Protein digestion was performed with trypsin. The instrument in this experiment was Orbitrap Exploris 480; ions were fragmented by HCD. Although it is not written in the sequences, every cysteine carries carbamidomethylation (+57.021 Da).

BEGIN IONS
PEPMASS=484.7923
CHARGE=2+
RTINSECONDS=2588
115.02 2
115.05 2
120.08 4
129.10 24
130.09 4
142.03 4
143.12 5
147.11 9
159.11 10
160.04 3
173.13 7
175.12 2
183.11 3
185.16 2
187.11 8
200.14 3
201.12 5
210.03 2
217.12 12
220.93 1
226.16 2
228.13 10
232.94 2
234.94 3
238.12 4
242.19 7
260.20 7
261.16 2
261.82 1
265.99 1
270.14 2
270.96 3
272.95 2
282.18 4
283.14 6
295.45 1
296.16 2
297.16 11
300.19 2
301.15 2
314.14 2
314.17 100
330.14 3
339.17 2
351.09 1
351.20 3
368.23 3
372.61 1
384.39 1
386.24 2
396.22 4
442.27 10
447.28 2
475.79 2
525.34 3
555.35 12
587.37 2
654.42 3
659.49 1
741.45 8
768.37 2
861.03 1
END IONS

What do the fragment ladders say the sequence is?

Precursor neutral mass is 967.570 Da (m/z 484.7923, charge state 2+).

y ions: C-terminus first, starting mass water plus a proton (19.018):
y2 217.12: +198.10 = perhaps P + T (order unknown)
y3 314.17: +97.05 = P
y4 442.27: +128.10 = K
y5 555.35: +113.08 = L/I
y6 654.42: +99.07 = V
y7 741.45: +87.03 = S
Beyond the last y ion, up to the whole peptide (MH+): 227.13 = perhaps A + R, or L/I + N, or Q + V (order unknown)

b series, reading in from the N-terminus, initial value a proton (1.007):
b ion 115.05: +114.04 = a mass that would fit N, or G + G
b ion 228.13: +113.08 = L/I

Sequence with mass gaps: {114.04}LSVLKP{198.10}. L stands for leucine or isoleucine, which have the same mass.

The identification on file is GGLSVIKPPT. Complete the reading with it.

The gap of 114.04 is GG, calculated 114.043.
The gap of 198.10 is PT, calculated 198.100.
The whole peptide comes to 967.570 Da, against 967.570 measured.

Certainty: near certain, 99%
Peaks accounted for:
ion	m/z
b2	115.05
int. SV-CO	159.11
int. LS-CO	173.13
int. LS-H2O	183.11
int. SV	187.11
a3	200.14
int. LS	201.12
y2	217.12
int. KP	226.16
b3	228.13
int. IK	242.19
int. LSV-H2O	282.18
y3-H2O	296.16
b4-H2O	297.16
int. LSV	300.19
y3	314.17
b5-H2O	396.22
y4	442.27
y9-H2O²⁺	447.28
prec-H2O²⁺	475.79
y5	555.35
y6	654.42
y7	741.45